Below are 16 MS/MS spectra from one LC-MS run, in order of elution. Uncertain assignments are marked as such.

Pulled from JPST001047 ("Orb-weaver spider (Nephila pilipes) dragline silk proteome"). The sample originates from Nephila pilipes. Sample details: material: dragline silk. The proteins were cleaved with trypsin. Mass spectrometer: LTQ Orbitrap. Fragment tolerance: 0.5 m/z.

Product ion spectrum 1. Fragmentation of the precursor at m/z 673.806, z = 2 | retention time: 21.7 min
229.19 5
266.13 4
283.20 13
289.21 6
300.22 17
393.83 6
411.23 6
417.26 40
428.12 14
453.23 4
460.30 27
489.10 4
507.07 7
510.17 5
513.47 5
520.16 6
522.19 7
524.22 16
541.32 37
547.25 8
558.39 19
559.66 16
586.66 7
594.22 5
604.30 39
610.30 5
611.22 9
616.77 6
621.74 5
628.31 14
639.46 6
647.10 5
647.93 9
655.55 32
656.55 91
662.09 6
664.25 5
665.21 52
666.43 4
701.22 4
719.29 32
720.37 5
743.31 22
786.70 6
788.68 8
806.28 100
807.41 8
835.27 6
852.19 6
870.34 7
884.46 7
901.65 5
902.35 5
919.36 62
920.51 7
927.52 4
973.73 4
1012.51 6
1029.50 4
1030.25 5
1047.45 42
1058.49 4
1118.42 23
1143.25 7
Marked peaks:
229.19	b2
283.20	b3-NH3
289.21	y2
300.22	b3
411.23	b4-NH3
428.12	b4
460.30	y4 or y9^2+
524.22	b5-NH3
541.32	b5
547.25	y5
559.66	y11^2+
604.30	y6
610.30	b6-H2O
611.22	b6-NH3
616.77	y12^2+
628.31	b6
665.21	precursor-H2O^2+
701.22	y7-H2O
719.29	y7
720.37	y7 isotope
743.31	b7
806.28	y8
807.41	y8 isotope
870.34	b9-NH3
902.35	y9-NH3
919.36	y9
920.51	y9 isotope
1029.50	y10-H2O
1047.45	y10
1058.49	b11
1118.42	y11
Best candidate: NNAQLSDGSGNNR (prob. 99%)
Calculated monoisotopic mass: 1345.5971 Da | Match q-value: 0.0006 | Protein: Uncharacterized protein (NCL1_33065, A0A8X6NLL6) | Position in protein: 670-682 | Order taken from the database: S9-N11, N12-R13

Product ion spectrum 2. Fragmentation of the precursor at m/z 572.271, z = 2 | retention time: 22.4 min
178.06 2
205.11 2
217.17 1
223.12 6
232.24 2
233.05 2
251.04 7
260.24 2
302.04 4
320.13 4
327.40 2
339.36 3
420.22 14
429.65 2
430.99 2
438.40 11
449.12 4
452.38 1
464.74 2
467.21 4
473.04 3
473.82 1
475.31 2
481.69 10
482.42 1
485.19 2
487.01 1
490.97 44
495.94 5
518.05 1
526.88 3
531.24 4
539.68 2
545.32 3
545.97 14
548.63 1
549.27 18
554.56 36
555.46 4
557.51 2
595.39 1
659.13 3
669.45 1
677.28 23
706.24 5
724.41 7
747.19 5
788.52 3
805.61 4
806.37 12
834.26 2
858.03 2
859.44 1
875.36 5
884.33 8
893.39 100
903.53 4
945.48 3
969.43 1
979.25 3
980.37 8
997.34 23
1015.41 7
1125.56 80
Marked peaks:
223.12	a2
233.05	b2-H2O
251.04	b2
320.13	b3-H2O
339.36	y5^2+
420.22	y3
438.40	y7-H2O^2+
449.12	b4-H2O
467.21	b4
481.69	y8-H2O^2+
490.97	y8^2+
531.24	y4-H2O
549.27	y4
677.28	y5
706.24	b6-H2O
724.41	b6
806.37	y6
875.36	y7-H2O
884.33	b7
893.39	y7
980.37	y8 or b8-NH3
997.34	b8
Best candidate: YSSEKEC[Carbamidomethyl]LK (prob. 99%)
Calculated monoisotopic mass: 1142.5278 Da | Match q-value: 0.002 | Protein: Kunitz-type serine protease inhibitor A (NCL1_58485, A0A8X6TP97) | Position in protein: 66-74 | Order taken from the database: none

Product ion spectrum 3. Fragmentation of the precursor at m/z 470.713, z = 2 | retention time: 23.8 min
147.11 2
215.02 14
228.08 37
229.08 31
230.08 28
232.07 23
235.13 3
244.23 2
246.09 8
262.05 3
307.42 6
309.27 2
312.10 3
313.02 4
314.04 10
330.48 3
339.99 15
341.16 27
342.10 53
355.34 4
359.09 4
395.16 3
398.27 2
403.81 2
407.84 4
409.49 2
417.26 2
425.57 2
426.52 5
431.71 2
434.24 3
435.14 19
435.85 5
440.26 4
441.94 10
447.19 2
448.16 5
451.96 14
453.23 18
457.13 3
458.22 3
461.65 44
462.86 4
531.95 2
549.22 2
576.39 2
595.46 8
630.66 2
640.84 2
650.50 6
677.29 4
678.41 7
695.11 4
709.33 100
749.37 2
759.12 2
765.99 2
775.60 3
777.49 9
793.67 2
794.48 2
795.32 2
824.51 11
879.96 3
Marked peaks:
147.11	y1
215.02	b2-NH3
228.08	y2-H2O
232.07	b2
246.09	y2
342.10	y3-H2O
395.16	b3
434.24	b4-H2O
435.14	y7^2+
451.96	b4
461.65	precursor-H2O^2+
677.29	b6-H2O
695.11	b6
709.33	y6
Best candidate: AC[Carbamidomethyl]YGENVK (prob. 75%)

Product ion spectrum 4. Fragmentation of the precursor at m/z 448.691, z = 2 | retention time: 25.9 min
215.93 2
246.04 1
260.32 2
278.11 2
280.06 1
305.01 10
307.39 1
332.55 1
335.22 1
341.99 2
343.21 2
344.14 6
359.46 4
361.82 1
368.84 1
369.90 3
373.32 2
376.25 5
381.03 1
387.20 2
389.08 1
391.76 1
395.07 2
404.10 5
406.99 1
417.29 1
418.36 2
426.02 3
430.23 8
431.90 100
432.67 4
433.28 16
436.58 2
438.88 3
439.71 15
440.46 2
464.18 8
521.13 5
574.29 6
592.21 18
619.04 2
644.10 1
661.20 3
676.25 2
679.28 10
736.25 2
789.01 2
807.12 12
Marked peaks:
433.28	b4
439.71	precursor-H2O^2+
464.18	y3
661.20	y5-H2O
679.28	y5
Best candidate: C[Carbamidomethyl]GTNWMK (prob. 40%)

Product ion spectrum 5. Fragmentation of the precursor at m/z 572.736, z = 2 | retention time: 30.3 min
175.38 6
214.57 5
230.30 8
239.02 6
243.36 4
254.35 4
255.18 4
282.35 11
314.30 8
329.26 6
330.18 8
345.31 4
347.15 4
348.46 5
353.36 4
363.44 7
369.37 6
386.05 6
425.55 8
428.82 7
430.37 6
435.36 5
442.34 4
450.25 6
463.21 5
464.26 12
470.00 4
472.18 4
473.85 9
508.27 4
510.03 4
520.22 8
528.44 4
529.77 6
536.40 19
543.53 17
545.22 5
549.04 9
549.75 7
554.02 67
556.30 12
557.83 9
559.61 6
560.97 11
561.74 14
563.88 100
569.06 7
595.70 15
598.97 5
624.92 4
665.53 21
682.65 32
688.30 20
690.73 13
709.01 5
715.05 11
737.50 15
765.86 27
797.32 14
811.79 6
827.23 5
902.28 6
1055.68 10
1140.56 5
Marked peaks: none made
Best candidate: unassigned

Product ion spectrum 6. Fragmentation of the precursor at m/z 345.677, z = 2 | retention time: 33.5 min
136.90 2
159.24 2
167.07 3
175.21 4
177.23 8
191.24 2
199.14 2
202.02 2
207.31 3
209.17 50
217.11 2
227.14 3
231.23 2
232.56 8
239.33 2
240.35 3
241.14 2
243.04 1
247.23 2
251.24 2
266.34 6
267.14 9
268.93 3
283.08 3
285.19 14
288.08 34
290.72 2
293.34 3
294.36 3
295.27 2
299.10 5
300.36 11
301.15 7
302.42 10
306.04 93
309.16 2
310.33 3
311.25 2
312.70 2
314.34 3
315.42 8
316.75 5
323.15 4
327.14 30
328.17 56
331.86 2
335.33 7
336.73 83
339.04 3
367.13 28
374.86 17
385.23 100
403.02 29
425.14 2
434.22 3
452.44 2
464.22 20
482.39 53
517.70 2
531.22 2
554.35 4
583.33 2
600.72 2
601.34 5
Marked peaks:
209.17	b2
288.08	y3
306.04	b3
336.73	precursor-H2O^2+
367.13	y4-H2O
385.23	y4
403.02	b4
464.22	y5-H2O
482.39	y5
601.34	b6
Best candidate: [Gln->pyro-Glu]-QPPPPTA (prob. 75%)

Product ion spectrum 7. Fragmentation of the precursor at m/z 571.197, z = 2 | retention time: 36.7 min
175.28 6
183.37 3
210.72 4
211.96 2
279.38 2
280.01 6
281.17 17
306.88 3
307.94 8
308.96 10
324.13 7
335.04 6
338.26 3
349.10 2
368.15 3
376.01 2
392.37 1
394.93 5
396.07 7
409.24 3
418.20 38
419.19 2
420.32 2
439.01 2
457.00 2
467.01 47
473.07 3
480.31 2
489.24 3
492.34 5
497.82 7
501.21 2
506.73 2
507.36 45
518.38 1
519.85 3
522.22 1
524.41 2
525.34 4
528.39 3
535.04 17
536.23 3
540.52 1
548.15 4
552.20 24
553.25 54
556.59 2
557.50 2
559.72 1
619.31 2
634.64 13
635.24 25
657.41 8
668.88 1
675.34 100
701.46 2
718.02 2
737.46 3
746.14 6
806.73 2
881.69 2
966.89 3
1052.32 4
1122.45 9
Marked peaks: none made
Best candidate: none found

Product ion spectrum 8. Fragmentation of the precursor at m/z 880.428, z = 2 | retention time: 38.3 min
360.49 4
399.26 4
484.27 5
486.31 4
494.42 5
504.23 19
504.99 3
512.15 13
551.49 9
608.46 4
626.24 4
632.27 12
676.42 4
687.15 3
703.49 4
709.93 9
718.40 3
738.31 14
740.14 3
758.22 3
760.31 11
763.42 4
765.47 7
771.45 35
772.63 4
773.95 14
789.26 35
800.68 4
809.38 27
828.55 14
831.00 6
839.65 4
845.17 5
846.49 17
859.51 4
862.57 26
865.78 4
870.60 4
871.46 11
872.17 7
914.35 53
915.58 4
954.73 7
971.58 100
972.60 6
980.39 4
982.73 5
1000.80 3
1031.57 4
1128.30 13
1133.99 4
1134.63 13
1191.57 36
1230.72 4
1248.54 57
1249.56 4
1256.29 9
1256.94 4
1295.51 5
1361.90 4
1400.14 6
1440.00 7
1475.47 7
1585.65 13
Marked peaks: none made
Best candidate: no confident match

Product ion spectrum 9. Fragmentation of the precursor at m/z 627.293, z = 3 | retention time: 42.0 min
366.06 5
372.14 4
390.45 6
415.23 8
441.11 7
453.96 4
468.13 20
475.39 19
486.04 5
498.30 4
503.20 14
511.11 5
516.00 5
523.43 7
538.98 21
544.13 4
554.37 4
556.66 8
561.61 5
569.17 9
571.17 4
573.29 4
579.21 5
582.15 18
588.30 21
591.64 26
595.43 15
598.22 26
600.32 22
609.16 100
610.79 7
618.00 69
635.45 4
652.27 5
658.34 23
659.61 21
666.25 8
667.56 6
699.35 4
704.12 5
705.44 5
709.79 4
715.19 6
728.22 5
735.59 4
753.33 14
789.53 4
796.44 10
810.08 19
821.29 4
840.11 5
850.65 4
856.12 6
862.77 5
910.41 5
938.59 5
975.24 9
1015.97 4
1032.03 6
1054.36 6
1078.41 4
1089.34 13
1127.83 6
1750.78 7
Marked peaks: none made
Best candidate: none found

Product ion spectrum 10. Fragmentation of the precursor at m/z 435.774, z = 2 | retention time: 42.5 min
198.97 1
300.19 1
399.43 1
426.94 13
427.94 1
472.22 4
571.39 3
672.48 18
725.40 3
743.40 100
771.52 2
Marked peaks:
426.94	precursor-H2O^2+
571.39	a5
Best candidate: K[Acetyl]TITIPR (prob. 30%) / [Acetyl]-KTITIPR (prob. 30%)
The doubt is over which residue is modified.

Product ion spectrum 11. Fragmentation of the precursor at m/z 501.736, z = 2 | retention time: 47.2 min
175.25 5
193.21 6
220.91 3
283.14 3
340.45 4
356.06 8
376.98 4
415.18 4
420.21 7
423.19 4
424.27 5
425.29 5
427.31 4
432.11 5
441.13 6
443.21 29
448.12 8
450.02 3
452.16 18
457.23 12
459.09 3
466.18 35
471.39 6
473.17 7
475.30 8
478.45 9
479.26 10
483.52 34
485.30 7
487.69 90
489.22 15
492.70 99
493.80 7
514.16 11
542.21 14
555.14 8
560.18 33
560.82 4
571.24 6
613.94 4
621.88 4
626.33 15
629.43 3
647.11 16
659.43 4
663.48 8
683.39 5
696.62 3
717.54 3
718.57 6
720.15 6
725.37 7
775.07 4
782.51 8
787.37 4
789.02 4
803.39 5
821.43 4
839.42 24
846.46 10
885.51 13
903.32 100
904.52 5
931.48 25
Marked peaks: none made
Best candidate: unassigned

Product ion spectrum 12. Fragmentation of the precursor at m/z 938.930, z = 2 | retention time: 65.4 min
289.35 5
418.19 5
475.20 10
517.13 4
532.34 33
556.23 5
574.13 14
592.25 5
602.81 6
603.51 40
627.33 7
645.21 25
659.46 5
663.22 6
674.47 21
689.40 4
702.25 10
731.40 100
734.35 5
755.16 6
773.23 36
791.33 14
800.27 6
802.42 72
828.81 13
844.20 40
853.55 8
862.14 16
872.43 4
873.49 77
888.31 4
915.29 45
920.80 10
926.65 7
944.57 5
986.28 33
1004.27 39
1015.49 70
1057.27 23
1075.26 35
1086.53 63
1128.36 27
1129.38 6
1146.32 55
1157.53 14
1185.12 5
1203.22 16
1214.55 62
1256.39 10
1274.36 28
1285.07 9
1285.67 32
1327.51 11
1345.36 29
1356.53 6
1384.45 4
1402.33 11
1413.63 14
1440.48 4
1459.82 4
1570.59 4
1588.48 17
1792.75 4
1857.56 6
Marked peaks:
289.35	y3
418.19	y4
475.20	y5
532.34	y6
574.13	b7-H2O
592.25	b7
603.51	y7
645.21	b8-H2O
663.22	b8
674.47	y8
702.25	b9-H2O
731.40	y9
773.23	b10-H2O
791.33	b10
800.27	y21^2+
802.42	y10
828.81	y22^2+
844.20	b11-H2O
862.14	b11
873.49	y11
915.29	b12-H2O
944.57	y12
986.28	b13-H2O
1004.27	b13
1015.49	y13
1057.27	b14-H2O
1075.26	b14
1086.53	y14
1128.36	b15-H2O
1129.38	b15-H2O isotope
1146.32	b15
1157.53	y15
1214.55	y16
1256.39	b17-H2O
1274.36	b17
1285.67	y17
1327.51	b18-H2O
1345.36	b18
1356.53	y18
1384.45	b19-H2O
1402.33	b19
1413.63	y19
1459.82	b20
1570.59	b21-H2O
1588.48	b21
Best candidate: GYGGEGAAGAAAAAAGAAGGEGGR (prob. 99%)
Calculated monoisotopic mass: 1875.8460 Da | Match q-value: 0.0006 | Protein: Major ampullate spidroin 3C variant 1 (MaSp3C1, A0A8X6USJ2) | Position in protein: 684-707 | Order taken from the database: G1-Y2, G4-E5, G22-R24

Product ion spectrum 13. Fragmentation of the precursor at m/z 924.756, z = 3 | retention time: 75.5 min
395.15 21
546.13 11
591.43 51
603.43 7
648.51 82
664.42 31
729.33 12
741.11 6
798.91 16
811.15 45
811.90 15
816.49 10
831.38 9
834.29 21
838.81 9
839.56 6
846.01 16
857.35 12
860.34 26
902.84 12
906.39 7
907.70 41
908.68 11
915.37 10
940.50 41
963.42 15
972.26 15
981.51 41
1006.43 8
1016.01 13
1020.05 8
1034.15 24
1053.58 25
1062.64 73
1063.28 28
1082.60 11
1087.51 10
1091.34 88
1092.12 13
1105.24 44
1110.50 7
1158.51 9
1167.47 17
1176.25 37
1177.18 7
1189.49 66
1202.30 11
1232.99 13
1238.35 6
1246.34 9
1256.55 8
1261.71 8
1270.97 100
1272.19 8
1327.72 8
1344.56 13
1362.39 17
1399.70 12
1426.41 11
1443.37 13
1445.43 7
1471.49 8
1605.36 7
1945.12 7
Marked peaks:
395.15	y3
591.43	y5
648.51	y6
798.91	y16^2+
811.15	y7
834.29	y17^2+
860.34	b22^2+
907.70	b23-H2O^2+
940.50	y8
963.42	b12
972.26	b24-H2O^2+
981.51	b24^2+
1006.43	a13
1034.15	b13
1053.58	y9
1062.64	b25^2+
1082.60	b26-H2O^2+
1087.51	b14-H2O
1091.34	b26^2+
1105.24	b14
1110.50	y10
1158.51	b15-H2O
1167.47	y11
1176.25	b15
1177.18	b15 isotope
1189.49	b28^2+
1232.99	y28^2+
1270.97	b29^2+
1344.56	b17-H2O
1362.39	b17
1605.36	b20
Best candidate: SGYGPGSGSAAAAAAGEGGEGGIEYGPVYGR (prob. 90%)
Calculated monoisotopic mass: 2771.2423 Da | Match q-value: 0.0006 | Protein: Major ampullate spidroin 3B variant 1 (MaSp3B1, A0A8X6QY90) | Position in protein: 604-634 | Order taken from the database: S1-Y3, G4-A12, G16-E17, G18-E20, P27-V28, G30-R31

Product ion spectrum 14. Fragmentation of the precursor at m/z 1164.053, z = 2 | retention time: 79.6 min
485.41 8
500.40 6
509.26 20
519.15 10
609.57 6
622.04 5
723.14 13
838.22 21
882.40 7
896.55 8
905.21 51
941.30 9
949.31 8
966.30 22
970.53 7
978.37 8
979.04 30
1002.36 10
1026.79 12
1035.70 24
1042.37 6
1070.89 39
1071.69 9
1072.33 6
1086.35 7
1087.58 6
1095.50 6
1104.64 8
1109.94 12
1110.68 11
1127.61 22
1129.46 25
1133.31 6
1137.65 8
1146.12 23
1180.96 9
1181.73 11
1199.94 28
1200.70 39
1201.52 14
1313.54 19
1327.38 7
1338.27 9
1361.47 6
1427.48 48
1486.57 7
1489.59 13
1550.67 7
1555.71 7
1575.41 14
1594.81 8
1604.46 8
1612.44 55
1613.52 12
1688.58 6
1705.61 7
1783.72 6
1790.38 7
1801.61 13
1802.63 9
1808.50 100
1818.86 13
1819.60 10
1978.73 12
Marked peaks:
509.26	y4
519.15	b5
622.04	y5
723.14	y6
838.22	y7
882.40	b9-H2O
905.21	y16^2+
949.31	y8-NH3
966.30	y8
978.37	y17^2+
1035.70	y18^2+
1070.89	y19^2+
1127.61	b11
1129.46	y9
1200.70	y10
1201.52	y10 isotope
1313.54	y11
1361.47	b13
1427.48	y12
1489.59	b14
1555.71	y13
1604.46	b15
1612.44	y14
1613.52	y14 isotope
1688.58	b16-NH3
1705.61	b16
1801.61	b17-NH3
1802.63	b17-NH3 isotope
1808.50	y16
1818.86	b17
1978.73	b18
Best candidate: SVANFPVGQNIAYQDTIC[Carbamidomethyl]DSK (prob. 99%)
Calculated monoisotopic mass: 2326.0900 Da | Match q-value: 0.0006 | Protein: SCP domain-containing protein (NPIL_532201, A0A8X6QFI5) | Position in protein: 47-67 | Order taken from the database: S1-V2, P6-V7, D19-K21

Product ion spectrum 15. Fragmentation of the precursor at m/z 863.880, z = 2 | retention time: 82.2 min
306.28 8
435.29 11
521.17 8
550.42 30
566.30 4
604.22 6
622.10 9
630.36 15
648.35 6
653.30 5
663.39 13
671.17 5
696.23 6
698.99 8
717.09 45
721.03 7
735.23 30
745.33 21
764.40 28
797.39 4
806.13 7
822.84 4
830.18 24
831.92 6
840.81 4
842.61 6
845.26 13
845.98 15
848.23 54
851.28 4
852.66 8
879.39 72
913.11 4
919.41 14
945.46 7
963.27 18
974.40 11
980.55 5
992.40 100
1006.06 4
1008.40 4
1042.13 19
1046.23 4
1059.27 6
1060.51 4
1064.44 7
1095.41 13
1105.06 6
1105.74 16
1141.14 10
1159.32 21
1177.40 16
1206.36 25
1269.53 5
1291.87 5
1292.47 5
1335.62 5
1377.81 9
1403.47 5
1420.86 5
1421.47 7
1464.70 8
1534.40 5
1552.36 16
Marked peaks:
306.28	y2
435.29	y3
521.17	b4
550.42	y4
604.22	b5-H2O
622.10	b5
663.39	y5
717.09	b6-H2O
735.23	b6
764.40	y6
830.18	b7-H2O
848.23	b7
879.39	y7
945.46	b8-H2O
963.27	b8
974.40	y8-H2O
992.40	y8
1064.44	b9
1105.74	y9
1159.32	b10-H2O
1177.40	b10
1206.36	y10
1292.47	b11
1335.62	y11
1403.47	b12-H2O
1421.47	b12
1464.70	y12
1552.36	b13
Best candidate: DM[Oxidation]EETILDTLDEMR (prob. 99%)
Calculated monoisotopic mass: 1725.7437 Da | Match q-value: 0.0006 | Protein: Major ampullate spidroin 3C variant 1 (MaSp3C1, A0A8X6USJ2) | Position in protein: 60-73 | Order taken from the database: D1-M2

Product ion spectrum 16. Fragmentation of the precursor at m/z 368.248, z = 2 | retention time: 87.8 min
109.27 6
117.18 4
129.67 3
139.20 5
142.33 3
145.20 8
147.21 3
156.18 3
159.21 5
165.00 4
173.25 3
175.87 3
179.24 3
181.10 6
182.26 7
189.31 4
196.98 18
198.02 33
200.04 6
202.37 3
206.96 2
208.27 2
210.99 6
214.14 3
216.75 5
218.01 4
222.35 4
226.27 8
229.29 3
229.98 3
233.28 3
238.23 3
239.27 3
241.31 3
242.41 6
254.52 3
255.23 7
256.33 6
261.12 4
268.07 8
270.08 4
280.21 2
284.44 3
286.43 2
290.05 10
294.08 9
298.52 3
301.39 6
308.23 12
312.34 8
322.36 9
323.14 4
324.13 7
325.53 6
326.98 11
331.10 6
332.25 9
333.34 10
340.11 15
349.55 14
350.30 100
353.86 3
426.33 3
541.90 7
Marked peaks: none made
Best candidate: not identified